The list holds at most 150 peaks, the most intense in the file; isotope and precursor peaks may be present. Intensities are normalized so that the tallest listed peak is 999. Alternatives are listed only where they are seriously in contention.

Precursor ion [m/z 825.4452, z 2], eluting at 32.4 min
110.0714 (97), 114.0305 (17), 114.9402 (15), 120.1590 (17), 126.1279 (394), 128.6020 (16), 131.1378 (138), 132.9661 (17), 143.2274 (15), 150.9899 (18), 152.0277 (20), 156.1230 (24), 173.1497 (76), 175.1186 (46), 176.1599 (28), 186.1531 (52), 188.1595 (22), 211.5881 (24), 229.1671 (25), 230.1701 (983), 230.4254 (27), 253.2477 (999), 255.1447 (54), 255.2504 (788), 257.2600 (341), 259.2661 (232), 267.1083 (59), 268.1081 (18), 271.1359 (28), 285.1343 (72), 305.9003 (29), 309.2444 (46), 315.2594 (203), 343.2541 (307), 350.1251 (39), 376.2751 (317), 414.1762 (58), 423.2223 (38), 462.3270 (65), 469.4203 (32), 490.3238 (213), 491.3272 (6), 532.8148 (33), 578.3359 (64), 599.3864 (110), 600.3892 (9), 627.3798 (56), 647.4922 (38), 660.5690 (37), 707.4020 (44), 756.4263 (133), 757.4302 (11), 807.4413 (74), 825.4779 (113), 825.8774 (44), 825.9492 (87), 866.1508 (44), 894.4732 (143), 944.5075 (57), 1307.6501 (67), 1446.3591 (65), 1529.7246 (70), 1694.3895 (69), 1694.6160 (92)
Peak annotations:
y1 +K[+229.1629]	376.2751
y3 +SD	578.3359
y5 +TQ	807.4413
y6 +S	894.4732
y9 +FHE	1307.6501
b1 +[+229.1629]-I	343.2541
b2 +F	490.3238
b3 +H	627.3798
b4 +E	756.4263
b6 +ST	944.5075
a1	315.2594
a2	462.3270
a3	599.3864
internal FHE	414.1762
imm H	110.0714
whole tag	230.1701
tag reporter	126.1279
tag reporter	131.1378
b2 M+1	491.3272
a3 M+1	600.3892
b4 M+1	757.4302
Peptide call: [+229.1629]-IFHESTQSDK[+229.1629]
Reliability: 0.90
Elemental formula: C67[13C]8H118N16[15N]2O23
Mass error: -4.1 ppm
Matched intensity: 47%
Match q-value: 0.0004
Protein: formate--tetrahydrofolate ligase (KIW84_066450, A0A9D4WI23)
Residues: 223-232
Taxon: Pisum sativum
Measured neutral mass: 1648.876 Da
Residues the ladder does not order: S8-D9

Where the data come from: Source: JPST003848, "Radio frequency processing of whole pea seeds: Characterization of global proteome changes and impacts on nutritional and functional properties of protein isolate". Source species: Lathyrus oleraceus subsp. oleraceus. The sample: material: seed protein isolate. The peptides result from digestion with trypsin. The spectra were recorded on Q Exactive.